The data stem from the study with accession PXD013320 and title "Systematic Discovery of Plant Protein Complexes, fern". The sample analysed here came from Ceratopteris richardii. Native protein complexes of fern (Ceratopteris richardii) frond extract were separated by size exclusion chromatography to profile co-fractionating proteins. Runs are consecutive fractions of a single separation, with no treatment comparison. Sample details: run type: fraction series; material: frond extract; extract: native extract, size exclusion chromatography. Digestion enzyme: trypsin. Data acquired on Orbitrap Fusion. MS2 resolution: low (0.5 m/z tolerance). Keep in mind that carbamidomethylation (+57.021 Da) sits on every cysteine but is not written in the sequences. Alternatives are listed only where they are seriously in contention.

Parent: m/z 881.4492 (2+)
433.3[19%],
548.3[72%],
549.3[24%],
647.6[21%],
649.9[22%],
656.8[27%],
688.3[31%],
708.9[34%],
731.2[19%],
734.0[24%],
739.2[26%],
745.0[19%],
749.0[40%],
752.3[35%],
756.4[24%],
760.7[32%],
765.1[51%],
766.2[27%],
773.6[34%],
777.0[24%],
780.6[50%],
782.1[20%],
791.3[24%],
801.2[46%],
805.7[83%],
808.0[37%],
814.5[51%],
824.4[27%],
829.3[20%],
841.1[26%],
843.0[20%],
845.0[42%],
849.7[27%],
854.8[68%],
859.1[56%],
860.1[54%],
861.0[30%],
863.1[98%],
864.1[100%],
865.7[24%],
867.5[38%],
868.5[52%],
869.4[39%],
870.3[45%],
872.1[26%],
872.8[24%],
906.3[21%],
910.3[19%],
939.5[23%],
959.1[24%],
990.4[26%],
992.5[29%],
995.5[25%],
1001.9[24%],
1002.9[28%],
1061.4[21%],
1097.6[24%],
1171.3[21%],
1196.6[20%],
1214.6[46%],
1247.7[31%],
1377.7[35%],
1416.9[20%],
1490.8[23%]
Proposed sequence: SEEPTDTLELVYIPR, 0.99
Modified residues: none | Monoisotopic mass: 1760.8832 Da | Mass error: +0.3 ppm | Matched intensity: 16% | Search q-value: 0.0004 | Protein: Lipoxygenase (KP509_04G085300, A0A8T2V210) | Location: 341-355 | Neutral mass: 1760.884 Da
Labelled peaks: y4 548.3 | y12 1416.9 | y12^2 708.9 | y13^2 773.6 | b11 1214.6 | b12 1377.7 | b13 1490.8 | b10-18 1097.6 | b11-18 1196.6 | parent-18^2 872.8 | y4 M+1 549.3